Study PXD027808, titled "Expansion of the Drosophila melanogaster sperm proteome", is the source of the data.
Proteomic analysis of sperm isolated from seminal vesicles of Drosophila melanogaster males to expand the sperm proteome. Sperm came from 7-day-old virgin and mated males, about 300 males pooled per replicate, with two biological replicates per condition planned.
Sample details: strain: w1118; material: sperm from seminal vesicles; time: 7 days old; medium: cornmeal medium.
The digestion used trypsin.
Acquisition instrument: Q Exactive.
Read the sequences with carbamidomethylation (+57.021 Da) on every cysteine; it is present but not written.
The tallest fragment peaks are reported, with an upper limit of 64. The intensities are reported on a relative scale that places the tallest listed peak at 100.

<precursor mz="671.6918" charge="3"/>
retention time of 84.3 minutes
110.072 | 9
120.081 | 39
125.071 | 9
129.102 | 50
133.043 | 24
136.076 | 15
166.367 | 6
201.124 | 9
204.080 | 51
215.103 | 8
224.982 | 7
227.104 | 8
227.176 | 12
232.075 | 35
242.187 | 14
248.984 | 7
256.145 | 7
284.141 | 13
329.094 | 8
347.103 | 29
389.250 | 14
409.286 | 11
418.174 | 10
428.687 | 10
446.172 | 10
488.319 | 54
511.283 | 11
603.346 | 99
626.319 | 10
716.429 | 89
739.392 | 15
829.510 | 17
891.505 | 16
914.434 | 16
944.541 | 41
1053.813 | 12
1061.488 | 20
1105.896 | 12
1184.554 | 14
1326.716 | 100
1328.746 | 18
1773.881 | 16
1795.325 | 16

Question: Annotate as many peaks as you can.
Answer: {"389.250": "y3", "488.319": "y4", "603.346": "y5", "716.429": "y6", "829.510": "y7", "944.541": "y8", "1326.716": "y12", "891.505": "y16(2+)", "232.075": "b2", "347.103": "b3", "446.172": "b4", "1184.554": "b11", "329.094": "b3-H2O", "133.043": "a1", "204.080": "a2", "418.174": "a4", "215.103": "internal DV", "227.104": "internal PE", "227.176": "internal LI", "242.187": "internal LK"}

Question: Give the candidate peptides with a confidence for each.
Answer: CADVLKPEGVDLIDVLTR (99%)

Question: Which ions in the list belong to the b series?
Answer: b2, b3, b4 and b11.

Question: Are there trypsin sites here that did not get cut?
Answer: None.